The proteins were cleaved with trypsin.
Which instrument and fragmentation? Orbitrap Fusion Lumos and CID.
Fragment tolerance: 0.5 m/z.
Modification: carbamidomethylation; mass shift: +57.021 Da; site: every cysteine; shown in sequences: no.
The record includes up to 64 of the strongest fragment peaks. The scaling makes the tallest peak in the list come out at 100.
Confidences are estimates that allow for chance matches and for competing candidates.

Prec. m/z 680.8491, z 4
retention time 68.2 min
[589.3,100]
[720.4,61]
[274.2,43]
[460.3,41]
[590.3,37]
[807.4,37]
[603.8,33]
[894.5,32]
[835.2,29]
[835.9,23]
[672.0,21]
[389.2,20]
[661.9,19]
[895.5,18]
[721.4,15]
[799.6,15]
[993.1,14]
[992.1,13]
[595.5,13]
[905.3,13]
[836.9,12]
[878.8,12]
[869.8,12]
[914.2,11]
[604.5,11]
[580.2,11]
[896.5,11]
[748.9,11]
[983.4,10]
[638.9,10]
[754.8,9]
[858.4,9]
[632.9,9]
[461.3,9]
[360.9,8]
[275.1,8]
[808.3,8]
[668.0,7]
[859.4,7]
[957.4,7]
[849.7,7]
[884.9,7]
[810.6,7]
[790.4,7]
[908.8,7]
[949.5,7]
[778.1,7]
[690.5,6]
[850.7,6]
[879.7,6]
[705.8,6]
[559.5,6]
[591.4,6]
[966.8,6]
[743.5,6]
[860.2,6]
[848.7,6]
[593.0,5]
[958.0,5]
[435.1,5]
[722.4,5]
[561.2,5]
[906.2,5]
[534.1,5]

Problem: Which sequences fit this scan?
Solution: HILVQVVDDVAGHTLASASSMEADVR - 99%

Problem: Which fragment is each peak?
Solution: y2+ at 274.2, y6++ at 360.9, y3+ at 389.2, y4+ at 460.3, y4+ isotope at 461.3, y5+ at 589.3, y5+ isotope at 590.3, b11++ at 595.5, b6+ at 690.5, y6+ at 720.4, y6+ isotope at 721.4, b15++ at 799.6, y7+ at 807.4, y7+ isotope at 808.3, b16++ at 835.2, b17++ at 878.8, y8+ at 894.5, y8+ isotope at 895.5, b18++ at 914.2, b20-H2O++ at 992.1

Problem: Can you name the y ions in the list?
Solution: y2, y3, y4, y5, y6, y7 and y8.

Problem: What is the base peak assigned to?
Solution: Peak m/z 589.3 -> y5+: the last 5 residues (EADVR), charge 1+.

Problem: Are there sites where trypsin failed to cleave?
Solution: No.